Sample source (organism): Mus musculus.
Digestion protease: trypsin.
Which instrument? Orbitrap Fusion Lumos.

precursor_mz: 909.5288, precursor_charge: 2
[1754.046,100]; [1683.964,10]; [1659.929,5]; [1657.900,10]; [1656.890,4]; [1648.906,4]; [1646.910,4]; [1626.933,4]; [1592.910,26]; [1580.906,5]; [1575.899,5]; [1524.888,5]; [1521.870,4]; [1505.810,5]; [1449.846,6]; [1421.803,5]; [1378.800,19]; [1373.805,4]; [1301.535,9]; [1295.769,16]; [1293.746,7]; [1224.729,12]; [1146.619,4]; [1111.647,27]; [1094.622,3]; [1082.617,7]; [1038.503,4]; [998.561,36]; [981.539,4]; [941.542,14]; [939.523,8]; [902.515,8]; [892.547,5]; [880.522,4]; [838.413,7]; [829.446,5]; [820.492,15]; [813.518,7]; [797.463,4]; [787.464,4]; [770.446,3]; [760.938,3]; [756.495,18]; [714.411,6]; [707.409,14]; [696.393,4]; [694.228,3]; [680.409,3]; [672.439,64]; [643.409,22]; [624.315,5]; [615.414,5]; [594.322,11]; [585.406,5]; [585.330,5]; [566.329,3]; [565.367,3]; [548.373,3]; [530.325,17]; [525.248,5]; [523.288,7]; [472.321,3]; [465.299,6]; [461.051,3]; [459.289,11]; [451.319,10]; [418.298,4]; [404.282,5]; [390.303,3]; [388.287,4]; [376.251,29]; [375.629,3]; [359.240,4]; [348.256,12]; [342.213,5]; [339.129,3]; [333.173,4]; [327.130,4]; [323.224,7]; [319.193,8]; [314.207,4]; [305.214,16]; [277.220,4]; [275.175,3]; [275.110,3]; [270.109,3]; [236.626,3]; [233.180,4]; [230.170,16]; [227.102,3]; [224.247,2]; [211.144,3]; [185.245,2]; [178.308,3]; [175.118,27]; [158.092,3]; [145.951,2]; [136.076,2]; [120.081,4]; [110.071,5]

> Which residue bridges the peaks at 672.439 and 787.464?
It works out to 115.025, which fits aspartate (D) (residue mass 115.027).

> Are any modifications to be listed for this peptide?
Affirmative: a TMTpro tag on the N-terminus and oxidation on M2.

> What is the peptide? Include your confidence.
[TMTpro]-AM[Oxidation]ALLGPGDSLLLAR (confident, 99%)

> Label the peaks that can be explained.
158.09: y_1-NH3
175.12: y_1
270.11: int PGD
305.21: cleaved tag
314.21: int SLL
327.13: int GPGD
342.21: y_3-NH3
348.26: a_1
359.24: y_3
376.25: b_1
459.29: b_2-CH4SO
472.32: y_4
523.29: b_2
530.33: b_3-CH4SO
566.33: a_3
585.41: y_5
594.32: b_3
643.41: b_4-CH4SO
672.44: y_6
707.41: b_4
756.50: b_5-CH4SO
770.45: y_7-NH3
787.46: y_7
813.52: b_6-CH4SO
820.49: b_5
941.54: y_9
981.54: y_10-NH3
998.56: y_10
1082.62: b_9-CH4SO
1094.62: y_11-NH3
1111.65: y_11
1146.62: b_9
1224.73: y_12
1295.77: y_13
1378.80: y_14-CH4SO

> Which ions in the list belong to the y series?
y1, y3, y4, y5, y6, y7, y9, y10, y11, y12 and y13.

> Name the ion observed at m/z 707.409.
The signal at m/z 707.409 is annotated b_4: the first 4 residues (AMAL), charge 1+.